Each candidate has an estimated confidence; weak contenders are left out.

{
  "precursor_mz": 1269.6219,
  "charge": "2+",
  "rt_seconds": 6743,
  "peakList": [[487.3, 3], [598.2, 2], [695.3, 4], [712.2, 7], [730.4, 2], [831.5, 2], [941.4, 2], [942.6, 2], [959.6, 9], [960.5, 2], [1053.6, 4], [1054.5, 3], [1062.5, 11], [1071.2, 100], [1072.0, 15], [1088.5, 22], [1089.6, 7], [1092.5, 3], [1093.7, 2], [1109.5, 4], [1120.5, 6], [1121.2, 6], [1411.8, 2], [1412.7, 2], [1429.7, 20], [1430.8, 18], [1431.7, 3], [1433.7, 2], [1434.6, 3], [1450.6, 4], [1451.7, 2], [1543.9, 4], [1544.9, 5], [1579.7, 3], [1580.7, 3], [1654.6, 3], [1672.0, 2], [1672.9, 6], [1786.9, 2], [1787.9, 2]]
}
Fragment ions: 487.3 is y4+, 730.4 is y6+, 831.5 is y7+, 959.6 is y8+, 1088.5 is y9+, 1429.7 is y12+, 1543.9 is y13+, 1786.9 is y15+, 1071.2 is y19++, 1120.5 is y20++, 1109.5 is b11+, 1450.6 is b14+, 1579.7 is b15+, 598.2 is y5-H2O+, 941.4 is y8-H2O+, 1411.8 is y12-H2O+, 1092.5 is b11-NH3+, 1433.7 is b14-NH3+, 960.5 is y8+ isotope, 1089.6 is y9+ isotope, 1430.8 is y12+ isotope, 1451.7 is b14+ isotope, 1580.7 is b15+ isotope, 1787.9 is y15+ isotope
Possible peptides:
1. ANLVPAGEDQNPMIEQTNEIAQR [99%]
Mods: none | Molecular formula: C105H172N32O39S | Calculated mass: 2537.2180 Da | Explained intensity: 75% | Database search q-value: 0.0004 | Protein match: Tryptophan--tRNA ligase (B9G79_15805, A0A1Z3NBT5) | Precursor neutral mass: 2537.229 Da

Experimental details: The sample: organism: Bdellovibrio bacteriovorus; material: cells; extract: sucrose gradient top fraction (soluble cytosolic proteins); method: LTQ Orbitrap Velos, CID, 120 min stepped gradient. Enzyme: trypsin. For these spectra the fragmentation method was CID. MS2 resolution: low (0.5 m/z tolerance).